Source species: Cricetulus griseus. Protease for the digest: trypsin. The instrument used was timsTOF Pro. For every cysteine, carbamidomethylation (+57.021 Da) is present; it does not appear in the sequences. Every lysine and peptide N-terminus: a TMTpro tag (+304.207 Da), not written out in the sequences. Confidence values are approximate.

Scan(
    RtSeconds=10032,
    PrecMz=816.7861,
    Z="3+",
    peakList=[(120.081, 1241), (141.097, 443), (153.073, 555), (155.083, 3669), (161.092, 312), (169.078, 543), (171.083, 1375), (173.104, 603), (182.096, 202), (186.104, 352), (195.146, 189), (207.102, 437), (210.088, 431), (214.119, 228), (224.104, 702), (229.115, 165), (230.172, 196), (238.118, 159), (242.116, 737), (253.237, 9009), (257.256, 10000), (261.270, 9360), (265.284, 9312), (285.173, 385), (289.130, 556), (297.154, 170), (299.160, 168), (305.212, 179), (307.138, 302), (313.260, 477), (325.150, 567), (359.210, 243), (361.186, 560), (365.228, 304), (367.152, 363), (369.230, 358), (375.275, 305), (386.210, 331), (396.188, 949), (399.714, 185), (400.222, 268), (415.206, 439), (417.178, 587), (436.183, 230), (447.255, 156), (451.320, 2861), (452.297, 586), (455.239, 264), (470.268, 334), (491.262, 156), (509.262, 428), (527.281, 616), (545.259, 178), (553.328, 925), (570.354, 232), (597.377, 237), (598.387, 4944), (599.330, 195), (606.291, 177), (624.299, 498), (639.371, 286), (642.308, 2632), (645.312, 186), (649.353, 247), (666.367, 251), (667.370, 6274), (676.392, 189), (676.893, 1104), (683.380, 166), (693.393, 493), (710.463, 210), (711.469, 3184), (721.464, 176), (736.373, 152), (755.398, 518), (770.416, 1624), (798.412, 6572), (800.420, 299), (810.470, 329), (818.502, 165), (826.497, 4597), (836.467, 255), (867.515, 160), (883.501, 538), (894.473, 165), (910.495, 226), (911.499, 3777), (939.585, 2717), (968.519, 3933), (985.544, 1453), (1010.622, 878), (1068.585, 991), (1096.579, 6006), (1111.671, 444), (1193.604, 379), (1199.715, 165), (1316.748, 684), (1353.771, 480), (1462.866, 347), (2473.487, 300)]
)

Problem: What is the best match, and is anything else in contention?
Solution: FTNMLGQPGSTALDLFK
Est. probability: 99%

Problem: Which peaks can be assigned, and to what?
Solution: 120.081 [imm F], 155.083 [internal PG], 305.212 [intact tag], 451.320 [y1], 527.281 [internal PGSTAL], 553.328 [b2], 598.387 [y2], 639.371 [a3], 649.353 [b3-H2O], 667.370 [b3], 676.893 [y10²⁺], 711.469 [y3], 770.416 [a4], 798.412 [b4], 826.497 [y4], 883.501 [a5], 894.473 [b5-NH3], 911.499 [b5], 939.585 [y5], 968.519 [b6], 1010.622 [y6], 1068.585 [a7], 1096.579 [b7], 1111.671 [y7]

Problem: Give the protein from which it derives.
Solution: Pre-mRNA-processing factor 40 homolog A (I79_021853, G3IDS0), residues 529 to 545 (other genes whose proteins hold it: 1).